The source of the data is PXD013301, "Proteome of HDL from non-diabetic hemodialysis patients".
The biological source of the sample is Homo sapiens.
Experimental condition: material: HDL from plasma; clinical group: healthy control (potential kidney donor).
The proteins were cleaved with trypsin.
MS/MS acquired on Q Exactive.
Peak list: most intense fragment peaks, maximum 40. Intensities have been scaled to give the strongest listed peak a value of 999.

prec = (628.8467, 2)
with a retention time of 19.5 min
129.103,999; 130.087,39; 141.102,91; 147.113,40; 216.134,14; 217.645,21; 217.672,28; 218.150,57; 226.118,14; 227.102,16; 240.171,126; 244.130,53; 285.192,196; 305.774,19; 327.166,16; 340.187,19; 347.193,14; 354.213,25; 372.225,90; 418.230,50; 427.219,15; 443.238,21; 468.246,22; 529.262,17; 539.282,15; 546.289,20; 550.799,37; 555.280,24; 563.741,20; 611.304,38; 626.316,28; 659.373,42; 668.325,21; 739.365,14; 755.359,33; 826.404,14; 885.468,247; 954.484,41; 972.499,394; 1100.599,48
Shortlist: {"(cam)-VKSPELQAEAK": "very likely, 85%"}
Chemical formula: C54H93N15O19
Monoisotopic mass: 1255.6772 Da
Precursor error: +1.3 ppm
Protein's organism: Homo sapiens
Measured neutral mass: 1255.679 Da
Labelled peaks: a1 129.103, y1-NH3 130.087, y1 147.113, KS internal 216.134, y2 218.150, PE internal 227.102, b2 285.192, PEL internal 340.187, y3 347.193, b3-H2O 354.213, b3 372.225, y4 418.230, SPEL internal 427.219, y8++ 443.238, PELQ internal 468.246, y5-NH3 529.262, PELQA internal 539.282, y5 546.289, y10++ 550.799, y6 659.373, PELQAE internal 668.325, y8 885.468, y9-H2O 954.484, y9 972.499, y10 1100.599